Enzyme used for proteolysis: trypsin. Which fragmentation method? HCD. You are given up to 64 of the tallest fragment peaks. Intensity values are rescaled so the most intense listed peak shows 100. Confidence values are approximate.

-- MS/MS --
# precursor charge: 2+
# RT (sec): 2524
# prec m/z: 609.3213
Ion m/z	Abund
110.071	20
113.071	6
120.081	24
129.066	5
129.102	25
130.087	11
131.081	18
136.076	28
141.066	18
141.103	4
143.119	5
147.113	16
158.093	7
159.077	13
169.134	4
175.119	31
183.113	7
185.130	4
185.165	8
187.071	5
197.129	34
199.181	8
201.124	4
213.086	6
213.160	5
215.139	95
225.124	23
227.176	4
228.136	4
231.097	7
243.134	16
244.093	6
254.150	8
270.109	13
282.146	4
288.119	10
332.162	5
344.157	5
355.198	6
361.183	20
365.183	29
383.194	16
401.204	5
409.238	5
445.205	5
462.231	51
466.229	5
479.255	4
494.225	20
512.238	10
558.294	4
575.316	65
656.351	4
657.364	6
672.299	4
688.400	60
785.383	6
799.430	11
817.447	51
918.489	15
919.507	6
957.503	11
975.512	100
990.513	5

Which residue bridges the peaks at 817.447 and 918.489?
A gap of 101.042 fits threonine (T), residue mass 101.048.

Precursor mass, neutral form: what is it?
1216.628 Da, obtained as 2 × (m/z − 1.00728).

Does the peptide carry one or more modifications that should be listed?
Modifications to report: none.

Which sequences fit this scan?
{"ELGTELLTGER": "very strong, 99%"}

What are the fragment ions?
131.081 is internal GT-CO, 141.066 is internal GT-H2O, 158.093 is y(1)-NH3, 159.077 is internal GT, 175.119 is y(1), 187.071 is internal GE, 199.181 is internal LL-CO, 213.086 is internal TE-H2O, 215.139 is a(2), 225.124 is b(2)-H2O, 227.176 is internal LL, 231.097 is internal TE, 243.134 is b(2), 270.109 is internal GTE-H2O, 282.146 is b(3)-H2O, 288.119 is internal GTE, 344.157 is y(3)-NH3, 361.183 is y(3), 383.194 is b(4)-H2O, 401.204 is b(4), 445.205 is y(4)-NH3, 462.231 is y(4), 479.255 is y(9)-H2O++, 512.238 is b(5)-H2O, 558.294 is y(5)-NH3, 575.316 is y(5), 688.400 is y(6), 799.430 is y(7)-H2O, 817.447 is y(7), 918.489 is y(8), 957.503 is y(9)-H2O, 975.512 is y(9)

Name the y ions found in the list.
y1, y3, y4, y5, y6, y7, y8 and y9.

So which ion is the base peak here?
The peak at m/z 975.512 is y(9): the last 9 residues (GTELLTGER), charge 1+.